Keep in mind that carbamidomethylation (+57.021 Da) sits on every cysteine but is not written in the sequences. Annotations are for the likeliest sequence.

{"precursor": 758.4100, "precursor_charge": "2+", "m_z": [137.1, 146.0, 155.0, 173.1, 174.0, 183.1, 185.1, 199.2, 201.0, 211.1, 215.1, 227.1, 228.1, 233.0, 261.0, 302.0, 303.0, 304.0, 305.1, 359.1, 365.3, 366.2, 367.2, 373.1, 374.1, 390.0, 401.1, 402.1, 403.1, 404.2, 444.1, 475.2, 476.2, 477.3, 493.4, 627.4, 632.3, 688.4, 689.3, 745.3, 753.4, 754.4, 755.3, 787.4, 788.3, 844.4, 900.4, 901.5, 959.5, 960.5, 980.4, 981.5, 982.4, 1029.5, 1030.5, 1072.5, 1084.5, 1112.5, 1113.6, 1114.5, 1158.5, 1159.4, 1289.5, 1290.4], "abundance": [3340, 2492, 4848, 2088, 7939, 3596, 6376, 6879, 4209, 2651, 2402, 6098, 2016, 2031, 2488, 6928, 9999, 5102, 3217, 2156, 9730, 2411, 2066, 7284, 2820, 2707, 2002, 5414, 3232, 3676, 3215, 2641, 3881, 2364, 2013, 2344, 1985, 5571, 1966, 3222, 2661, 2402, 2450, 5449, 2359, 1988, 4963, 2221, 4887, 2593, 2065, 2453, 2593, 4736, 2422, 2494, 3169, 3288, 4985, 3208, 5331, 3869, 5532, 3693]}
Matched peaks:
| m/z | ion |
|---|---|
| 185.1 | y1 |
| 199.2 | a2 |
| 227.1 | b2 |
| 688.4 | y5 |
| 689.3 | y5 M+1 |
| 787.4 | y6 |
| 788.3 | y6 M+1 |
| 900.4 | y7 |
| 901.5 | y7 M+1 |
| 1029.5 | y8 |
| 1030.5 | y8 M+1 |
| 1072.5 | b9-NH3 |
| 1158.5 | y9 |
| 1159.4 | y9 M+1 |
| 1289.5 | y10 |
| 1290.4 | y10 M+1 |
Candidates, best first:
1. LLMEELVNFIER(+10.01) 0.99
Formula: C62[13C]6H112N12[15N]4O20S | Calculated mass: 1514.8042 Da | Explained intensity: 29% | Backbone bonds with an ion: 7 of 11

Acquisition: The sample originates from Homo sapiens. Acquisition was done on Orbitrap Fusion. Low-resolution MS/MS; allow 0.5 m/z on fragment masses.